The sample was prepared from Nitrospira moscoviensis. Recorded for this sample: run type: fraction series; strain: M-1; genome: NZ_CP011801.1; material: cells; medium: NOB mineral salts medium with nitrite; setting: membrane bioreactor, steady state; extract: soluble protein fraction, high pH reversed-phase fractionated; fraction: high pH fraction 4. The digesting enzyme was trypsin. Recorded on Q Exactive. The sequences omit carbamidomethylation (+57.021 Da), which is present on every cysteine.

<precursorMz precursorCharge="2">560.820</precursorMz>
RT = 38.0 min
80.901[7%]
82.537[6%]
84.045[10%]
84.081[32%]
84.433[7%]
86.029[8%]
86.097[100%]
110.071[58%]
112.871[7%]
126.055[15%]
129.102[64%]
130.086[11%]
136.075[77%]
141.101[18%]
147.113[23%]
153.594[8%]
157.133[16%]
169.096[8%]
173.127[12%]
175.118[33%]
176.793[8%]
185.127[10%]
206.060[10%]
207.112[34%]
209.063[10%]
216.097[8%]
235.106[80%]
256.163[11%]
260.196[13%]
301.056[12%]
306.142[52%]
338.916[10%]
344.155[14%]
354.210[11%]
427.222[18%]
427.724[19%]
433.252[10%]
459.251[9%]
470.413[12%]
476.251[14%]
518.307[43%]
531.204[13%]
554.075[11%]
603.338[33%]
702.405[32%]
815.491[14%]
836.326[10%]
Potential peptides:
- YAAIVGGSAAIK	99%
Modifications: none
Molecular formula: C51H85N13O15
Intensity explained: 63%
Source protein: Transcriptional regulatory protein ZraR (zraR, A0A0K2GGP2)
Protein positions: 140-151
Species: Nitrospira moscoviensis
Observed mass: 1119.625 Da
Residues whose order the peaks leave open: Y1-A2, G6-A10
What each peak is:
80.901[7%] "none"
82.537[6%] "none"
84.045[10%] "none"
84.081[32%] "Imm-K-NH3"
84.433[7%] "none"
86.029[8%] "none"
86.097[100%] "Imm-L/I"
110.071[58%] "none"
112.871[7%] "none"
126.055[15%] "none"
129.102[64%] "y1-H2O"
130.086[11%] "y1-NH3"
136.075[77%] "Imm-Y"
141.101[18%] "none"
147.113[23%] "y1"
153.594[8%] "none"
157.133[16%] "int(AI-CO)"
169.096[8%] "none"
173.127[12%] "none"
175.118[33%] "none"
176.793[8%] "none"
185.127[10%] "int(AI)"
206.060[10%] "none"
207.112[34%] "a2"
209.063[10%] "none"
216.097[8%] "int(GSA)"
235.106[80%] "b2"
256.163[11%] "int(AAI)"
260.196[13%] "y2"
301.056[12%] "none"
306.142[52%] "b3"
338.916[10%] "none"
344.155[14%] "none"
354.210[11%] "none"
427.222[18%] "none"
427.724[19%] "none"
433.252[10%] "none"
459.251[9%] "none"
470.413[12%] "none"
476.251[14%] "none"
518.307[43%] "b5"
531.204[13%] "none"
554.075[11%] "none"
603.338[33%] "y7"
702.405[32%] "y8"
815.491[14%] "y9"
836.326[10%] "none"